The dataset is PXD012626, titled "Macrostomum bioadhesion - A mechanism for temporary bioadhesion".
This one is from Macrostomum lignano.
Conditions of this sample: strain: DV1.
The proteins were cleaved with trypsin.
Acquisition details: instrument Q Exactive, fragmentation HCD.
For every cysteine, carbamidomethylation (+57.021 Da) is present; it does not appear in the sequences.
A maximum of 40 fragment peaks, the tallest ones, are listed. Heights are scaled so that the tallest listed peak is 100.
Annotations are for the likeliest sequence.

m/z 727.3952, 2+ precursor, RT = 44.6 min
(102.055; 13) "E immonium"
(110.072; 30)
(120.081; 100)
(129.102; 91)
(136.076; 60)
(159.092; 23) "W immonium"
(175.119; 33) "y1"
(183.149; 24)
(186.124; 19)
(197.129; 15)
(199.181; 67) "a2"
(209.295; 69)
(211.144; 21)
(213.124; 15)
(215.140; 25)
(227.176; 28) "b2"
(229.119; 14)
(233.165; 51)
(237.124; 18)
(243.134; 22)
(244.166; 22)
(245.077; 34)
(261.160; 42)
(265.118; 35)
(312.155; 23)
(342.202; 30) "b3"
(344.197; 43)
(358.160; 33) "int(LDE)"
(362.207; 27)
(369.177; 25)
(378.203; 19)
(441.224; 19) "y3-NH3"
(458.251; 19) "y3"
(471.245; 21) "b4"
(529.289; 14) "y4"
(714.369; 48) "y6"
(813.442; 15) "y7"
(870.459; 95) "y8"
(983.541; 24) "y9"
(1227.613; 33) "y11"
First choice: ILDEIGVGQAPWR, 0.99
Modifications: none; Chemical formula: C66H104N18O19; Observed mass: 1452.776 Da; Order taken from the database: G8-Q9, P11-W12